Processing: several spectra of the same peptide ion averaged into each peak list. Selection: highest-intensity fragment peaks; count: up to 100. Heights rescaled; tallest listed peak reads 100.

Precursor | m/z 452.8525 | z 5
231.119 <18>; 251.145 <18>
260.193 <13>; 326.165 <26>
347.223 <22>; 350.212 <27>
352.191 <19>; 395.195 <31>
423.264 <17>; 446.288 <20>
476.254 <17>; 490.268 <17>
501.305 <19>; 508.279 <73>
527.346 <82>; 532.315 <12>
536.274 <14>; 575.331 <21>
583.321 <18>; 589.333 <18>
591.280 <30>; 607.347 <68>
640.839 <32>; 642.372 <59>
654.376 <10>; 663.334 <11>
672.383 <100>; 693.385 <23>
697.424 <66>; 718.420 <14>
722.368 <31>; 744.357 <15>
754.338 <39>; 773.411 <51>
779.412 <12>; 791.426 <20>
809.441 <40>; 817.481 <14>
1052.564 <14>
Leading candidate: VIHTVGPIYDLDKHPEVSLK
Conf.: 99%
Modifications: none
Calculated monoisotopic mass: 2259.2263 Da
Explained intensity: 50%
Cleavages seen: 12 of 19
Fragment matches: {"672.383": "y_6", "607.347": "b_6", "809.441": "y_7", "640.839": "y_11^2", "722.368": "y_12^2", "395.195": "internal-HTVG", "350.212": "b_3", "326.165": "internal-PEV", "347.223": "y_3", "575.331": "y_5", "791.426": "y_7-H2O", "446.288": "y_4", "352.191": "internal-IHT", "583.321": "y_10^2", "589.333": "b_6-H2O", "251.145": "internal-IH", "1052.564": "y_9", "817.481": "b_8", "260.193": "y_2", "532.315": "b_5-H2O", "654.376": "y_6-H2O"}

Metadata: Sample source (organism): Zea mays. The fragments were produced by CID.